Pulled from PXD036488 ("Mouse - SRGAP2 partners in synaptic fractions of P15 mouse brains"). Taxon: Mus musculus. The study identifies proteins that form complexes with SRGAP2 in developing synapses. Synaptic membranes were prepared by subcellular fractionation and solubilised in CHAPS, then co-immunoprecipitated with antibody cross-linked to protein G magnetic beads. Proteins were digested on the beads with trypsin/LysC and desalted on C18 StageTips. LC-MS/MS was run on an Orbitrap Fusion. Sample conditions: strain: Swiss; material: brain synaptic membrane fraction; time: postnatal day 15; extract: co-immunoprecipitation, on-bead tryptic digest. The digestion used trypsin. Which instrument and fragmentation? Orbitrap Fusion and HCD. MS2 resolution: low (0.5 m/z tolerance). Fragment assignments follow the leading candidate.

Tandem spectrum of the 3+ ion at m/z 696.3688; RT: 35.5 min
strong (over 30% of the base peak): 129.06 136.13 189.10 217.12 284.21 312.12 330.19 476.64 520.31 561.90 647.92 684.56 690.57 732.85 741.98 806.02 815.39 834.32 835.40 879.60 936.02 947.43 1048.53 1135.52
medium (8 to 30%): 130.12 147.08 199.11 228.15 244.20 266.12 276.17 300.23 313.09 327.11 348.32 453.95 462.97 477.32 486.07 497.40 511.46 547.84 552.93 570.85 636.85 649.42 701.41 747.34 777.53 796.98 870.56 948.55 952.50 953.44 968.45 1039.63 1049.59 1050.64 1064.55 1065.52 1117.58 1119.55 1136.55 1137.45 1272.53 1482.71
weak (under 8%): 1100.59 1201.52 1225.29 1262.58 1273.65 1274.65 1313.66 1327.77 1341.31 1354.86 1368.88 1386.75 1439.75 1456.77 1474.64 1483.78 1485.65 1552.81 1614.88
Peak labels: y1+ +K 147.08 | y2+ +H 284.21 | y6+ 747.34 | y7+ +S 834.32 | y8+ +L 947.43 | y9+ +T 1048.53 | y10+ +S 1135.52 | y11+ +H 1272.53 | y11++ 636.85 | y13+ +PL 1482.71 | y13++ 741.98 | y14++ +K 806.02 | y15++ +F 879.60 | y16++ +L 936.02 | b2+ +DT 217.12 | b3+ +L 330.19 | b7+ 815.39 | b8+ +H 952.50 | b8++ 476.64 | b9+ +S 1039.63 | b9++ 520.31 | b10++ +T 570.85 | b13+ +LSV 1439.75 | b14++ +N 777.53 | b15+++ +S 547.84 | b17+++ +YH 647.92 | y1-H2O+ 129.06 | y2-H2O+ 266.12 | y14-H2O++ 796.98 | y15-H2O++ 870.56 | b2-H2O+ 199.11 | b3-H2O+ 312.12 | b9-H2O++ 511.46 | b10-H2O++ 561.90 | a2+ 189.10 | prec-H2O+++ 690.57 | imm Y 136.13 | y7+ isotope 835.40 | y8+ isotope 948.55 | y9+ isotope 1049.59 | y10+ isotope 1136.55 | y11+ isotope 1273.65 | y13+ isotope 1483.78
Interpretation: DTLFKPLHSTLSVNSYHK [firm, 99%]
Calculated mass: 2086.0847 Da; Mass error: -0.1 ppm; Backbone bonds with an ion: 15 of 17; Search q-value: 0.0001; From protein: Storkhead-box protein 2 (Stox2, Q499E5); Protein positions: 701-718